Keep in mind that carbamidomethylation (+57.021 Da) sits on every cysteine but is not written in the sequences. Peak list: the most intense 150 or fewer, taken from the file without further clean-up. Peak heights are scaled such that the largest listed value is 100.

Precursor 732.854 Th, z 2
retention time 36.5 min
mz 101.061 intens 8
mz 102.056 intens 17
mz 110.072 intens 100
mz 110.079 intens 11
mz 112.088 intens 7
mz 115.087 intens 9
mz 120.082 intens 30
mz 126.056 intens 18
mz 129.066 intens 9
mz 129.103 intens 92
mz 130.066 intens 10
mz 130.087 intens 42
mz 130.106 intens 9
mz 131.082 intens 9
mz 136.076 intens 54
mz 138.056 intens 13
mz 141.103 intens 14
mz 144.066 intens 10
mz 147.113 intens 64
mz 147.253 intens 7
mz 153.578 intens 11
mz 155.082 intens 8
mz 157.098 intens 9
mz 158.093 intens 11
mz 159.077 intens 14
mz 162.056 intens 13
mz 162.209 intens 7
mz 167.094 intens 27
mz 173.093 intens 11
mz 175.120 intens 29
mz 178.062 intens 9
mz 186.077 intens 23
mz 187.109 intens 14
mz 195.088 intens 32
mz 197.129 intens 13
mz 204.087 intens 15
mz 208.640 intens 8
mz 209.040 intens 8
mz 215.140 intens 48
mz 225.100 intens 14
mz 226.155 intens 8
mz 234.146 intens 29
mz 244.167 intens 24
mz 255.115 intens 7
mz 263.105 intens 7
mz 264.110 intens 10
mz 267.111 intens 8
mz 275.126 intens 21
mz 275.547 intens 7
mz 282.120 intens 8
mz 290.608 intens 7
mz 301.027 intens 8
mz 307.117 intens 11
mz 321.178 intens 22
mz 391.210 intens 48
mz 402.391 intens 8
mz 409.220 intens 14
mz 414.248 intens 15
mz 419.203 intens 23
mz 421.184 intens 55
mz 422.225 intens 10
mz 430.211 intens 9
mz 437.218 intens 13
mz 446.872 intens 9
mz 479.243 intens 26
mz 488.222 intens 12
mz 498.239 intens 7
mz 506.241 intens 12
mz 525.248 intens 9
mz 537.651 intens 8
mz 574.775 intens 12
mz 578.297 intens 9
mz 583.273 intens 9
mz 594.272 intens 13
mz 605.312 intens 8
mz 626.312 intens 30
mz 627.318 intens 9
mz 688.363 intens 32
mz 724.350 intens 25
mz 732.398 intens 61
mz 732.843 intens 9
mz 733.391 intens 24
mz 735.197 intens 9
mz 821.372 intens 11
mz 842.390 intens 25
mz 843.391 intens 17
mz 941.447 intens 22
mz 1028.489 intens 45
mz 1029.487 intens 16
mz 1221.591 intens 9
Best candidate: ELGHSVTDFGTSSK
Chance of being right: 0.99
Elemental formula: C62H97N17O24 | Monoisotopic mass: 1463.6892 Da | Explained intensity: 54% | Backbone bonds with an ion: 11 of 13 | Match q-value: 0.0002 | Protein: Strongly similar to ribose 5-phosphate isomerase B, also acts on allose (Allose 6-phosphate isomerase) (RpiB, Q1PZ16) | Location: 43-56 | Species: Kuenenia stuttgartiensis | Measured neutral mass: 1463.693 Da | Residues whose order the peaks leave open: E1-G3
Interpreted peaks: [(110.072, "immonium H"), (129.103, "y(1)-H2O"), (147.113, "y(1)"), (215.140, "a(2)"), (1028.489, "y(10)"), (130.087, "y(1)-NH3"), (195.088, "internal GH"), (120.082, "immonium F"), (626.312, "y(6)"), (234.146, "y(2)"), (167.094, "internal GH-CO"), (479.243, "y(5)"), (842.390, "y(8)"), (724.350, "b(7)"), (419.203, "b(4)-H2O"), (321.178, "y(3)"), (941.447, "y(9)"), (843.391, "y(8) 13C"), (102.056, "a(1)"), (1029.487, "y(10) 13C"), (225.100, "internal HS"), (409.220, "a(4)"), (187.109, "internal SV"), (159.077, "internal GT"), (437.218, "b(4)"), (506.241, "b(5)-H2O"), (574.775, "y(11)-NH3++"), (821.372, "b(8)-H2O"), (264.110, "internal GHS-H2O"), (422.225, "y(4)"), (583.273, "y(11)++"), (130.106, "y(1)-H2O 13C"), (627.318, "y(6) 13C"), (131.082, "internal GT-CO"), (605.312, "b(6)-H2O"), (282.120, "internal GHS"), (263.105, "internal DF")]

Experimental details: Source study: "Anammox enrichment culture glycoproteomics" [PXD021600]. The study's record names Candidatus Kuenenia stuttgartensis and Candidatus Brocadia sapporoensis. The study characterises the surface-layer protein glycosylation of anammox bacteria, mainly Ca. Kuenenia stuttgartiensis, using a new untargeted glycoproteomics approach that bins glycan masses from high-resolution shotgun proteomics data. Enrichment culture biomass and a gel-isolated putative surface-layer protein of Ca. Brocadia sapporoensis were analysed. Sample details: material: enrichment culture biomass. Digestion of the proteins employed trypsin. Fragmentation: HCD; instrument: Q Exactive.